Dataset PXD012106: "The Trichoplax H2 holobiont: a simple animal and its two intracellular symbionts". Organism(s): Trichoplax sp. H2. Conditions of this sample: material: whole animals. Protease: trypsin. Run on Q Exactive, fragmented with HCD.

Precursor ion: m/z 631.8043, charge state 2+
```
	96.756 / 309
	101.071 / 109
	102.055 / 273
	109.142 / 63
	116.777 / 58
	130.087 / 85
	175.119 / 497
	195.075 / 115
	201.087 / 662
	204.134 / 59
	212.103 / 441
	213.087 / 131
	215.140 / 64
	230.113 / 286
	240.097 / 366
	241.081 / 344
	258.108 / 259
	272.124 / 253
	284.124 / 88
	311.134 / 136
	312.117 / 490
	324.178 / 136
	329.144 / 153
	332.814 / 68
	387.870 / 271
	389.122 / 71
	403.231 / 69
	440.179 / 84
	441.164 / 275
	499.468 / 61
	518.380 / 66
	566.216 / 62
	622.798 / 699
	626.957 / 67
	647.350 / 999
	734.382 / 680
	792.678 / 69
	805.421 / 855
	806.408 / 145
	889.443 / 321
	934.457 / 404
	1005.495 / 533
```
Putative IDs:
1. QEAEASPFVER: very high
PTMs: none
Molecular formula: C54H83N15O20
Mass error: +0.1 ppm
Bonds covered: 7 of 10
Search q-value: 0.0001
Protein match: Heat shock protein 90 (TRIADDRAFT_34310, B3SE50)
Order not shown by the fragments: Q1-E2, P7-F8, V9-E10
Ions assigned: 101.071: a1+ | 102.055: Imm-E | 175.119: y1+ | 201.087: EA internal | 230.113: a2+ | 240.097: b2-H2O+ | 241.081: b2-NH3+ | 258.108: b2+ | 272.124: AEA internal | 311.134: b3-H2O+ | 312.117: b3-NH3+ | 324.178: y5++ | 329.144: b3+ | 403.231: y3+ | 440.179: b4-H2O+ | 441.164: b4-NH3+ | 622.798: p-H2O++ | 647.350: y5+ | 734.382: y6+ | 805.421: y7+ | 934.457: y8+ | 1005.495: y9+